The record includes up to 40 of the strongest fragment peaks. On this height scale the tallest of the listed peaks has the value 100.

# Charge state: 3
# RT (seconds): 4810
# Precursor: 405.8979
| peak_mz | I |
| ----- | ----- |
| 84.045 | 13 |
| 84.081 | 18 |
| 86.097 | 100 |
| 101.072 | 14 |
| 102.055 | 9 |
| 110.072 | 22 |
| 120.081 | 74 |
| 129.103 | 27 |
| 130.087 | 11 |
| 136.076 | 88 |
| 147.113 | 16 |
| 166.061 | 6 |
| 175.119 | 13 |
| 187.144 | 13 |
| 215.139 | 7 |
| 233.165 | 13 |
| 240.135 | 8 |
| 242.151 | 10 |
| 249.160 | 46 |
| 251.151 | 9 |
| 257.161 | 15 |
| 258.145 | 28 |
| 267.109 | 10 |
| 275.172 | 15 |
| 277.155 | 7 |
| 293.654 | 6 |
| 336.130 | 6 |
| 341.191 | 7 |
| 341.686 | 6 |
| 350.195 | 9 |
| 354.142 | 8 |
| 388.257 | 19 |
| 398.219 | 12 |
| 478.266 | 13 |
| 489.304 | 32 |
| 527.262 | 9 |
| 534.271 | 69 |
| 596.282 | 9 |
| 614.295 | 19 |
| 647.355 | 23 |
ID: FIHESLTLQK
ID confidence: near certain, 99%
PTMs: none
Molecular formula: C56H90N14O16
Monoisotopic mass: 1214.6659 Da
Precursor mass error: +4.9 ppm
Matched intensity: 66%
Bond coverage: 8 of 9
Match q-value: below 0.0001
Order not shown by the fragments: F1-I2
Peak annotations: immonium E-H2O at 84.045, immonium K-NH3 at 84.081, immonium L/I at 86.097, immonium Q at 101.072, immonium E at 102.055, immonium H at 110.072, immonium F at 120.081, y1-H2O at 129.103, y1-NH3 at 130.087, y1 at 147.113, int. LT-CO at 187.144, int. LT at 215.139, a2 at 233.165, int. LQ at 242.151, int. IH at 251.151, y2-H2O at 257.161, y2-NH3 at 258.145, int. HE at 267.109, y2 at 275.172, int. HES-H2O at 336.130, int. HES at 354.142, y3 at 388.257, b3 at 398.219, y8++ at 478.266, y4 at 489.304, b4 at 527.262, b5-H2O at 596.282, b5 at 614.295

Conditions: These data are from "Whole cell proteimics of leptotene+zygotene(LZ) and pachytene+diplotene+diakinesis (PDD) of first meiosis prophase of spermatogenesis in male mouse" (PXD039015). Species: Mus musculus. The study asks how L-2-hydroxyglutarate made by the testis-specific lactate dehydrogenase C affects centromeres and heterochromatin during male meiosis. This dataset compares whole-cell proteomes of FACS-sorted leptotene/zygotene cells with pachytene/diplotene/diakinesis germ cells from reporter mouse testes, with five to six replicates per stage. Digested with trypsin. Note that the data were acquired on Q Exactive Plus with HCD fragmentation.